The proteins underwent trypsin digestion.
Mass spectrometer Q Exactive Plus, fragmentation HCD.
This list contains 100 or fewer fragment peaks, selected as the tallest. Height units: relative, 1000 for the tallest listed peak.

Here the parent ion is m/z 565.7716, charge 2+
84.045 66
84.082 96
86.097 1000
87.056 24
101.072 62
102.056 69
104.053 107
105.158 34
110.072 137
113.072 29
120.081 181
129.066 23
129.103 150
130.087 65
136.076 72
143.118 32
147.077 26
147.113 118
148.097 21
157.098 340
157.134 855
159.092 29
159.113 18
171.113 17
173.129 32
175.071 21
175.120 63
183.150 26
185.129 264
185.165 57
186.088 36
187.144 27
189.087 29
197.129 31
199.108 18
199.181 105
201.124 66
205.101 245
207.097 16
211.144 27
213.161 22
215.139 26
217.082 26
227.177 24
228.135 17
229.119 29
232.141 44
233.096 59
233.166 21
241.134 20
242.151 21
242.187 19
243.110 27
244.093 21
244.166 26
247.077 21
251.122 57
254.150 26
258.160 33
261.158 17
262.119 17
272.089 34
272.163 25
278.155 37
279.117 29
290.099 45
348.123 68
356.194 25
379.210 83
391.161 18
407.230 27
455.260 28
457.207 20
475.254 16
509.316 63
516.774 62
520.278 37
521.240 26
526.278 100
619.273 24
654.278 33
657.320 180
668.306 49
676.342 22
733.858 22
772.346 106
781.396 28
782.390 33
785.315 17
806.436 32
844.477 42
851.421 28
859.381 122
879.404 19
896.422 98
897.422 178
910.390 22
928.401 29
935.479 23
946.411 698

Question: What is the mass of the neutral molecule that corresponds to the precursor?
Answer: 1129.529 Da, where the mass equals 2 times (m/z − 1.00728).

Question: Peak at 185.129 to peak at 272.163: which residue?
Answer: Difference 87.034, in line with serine (S) (residue mass 87.032).

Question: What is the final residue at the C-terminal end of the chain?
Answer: Arginine [R].

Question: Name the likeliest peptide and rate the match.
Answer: AISSDMFFGR
Match probability: 99%

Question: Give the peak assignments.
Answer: 86.097 (Imm-L/I); 104.053 (Imm-M); 120.081 (Imm-F); 147.077 (int(SS-CO)); 157.134 (a2); 173.129 (int(IS-CO)); 175.071 (int(SS)); 175.120 (y1); 185.129 (b2); 201.124 (int(IS)); 232.141 (y2); 244.166 (a3); 247.077 (int(DM)); 251.122 (int(MF-CO)); 254.150 (b3-H2O); 272.089 (int(SSD-H2O)); 272.163 (b3); 279.117 (int(MF)); 290.099 (int(SSD)); 379.210 (y3); 526.278 (y4); 657.320 (y5); 772.346 (y6); 859.381 (y7); 928.401 (y8-H2O); 946.411 (y8)

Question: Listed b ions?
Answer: b2 and b3.

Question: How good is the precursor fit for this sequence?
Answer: Expected m/z 565.7686; deviation +5.3 ppm.

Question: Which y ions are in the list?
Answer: y1, y2, y3, y4, y5, y6, y7 and y8.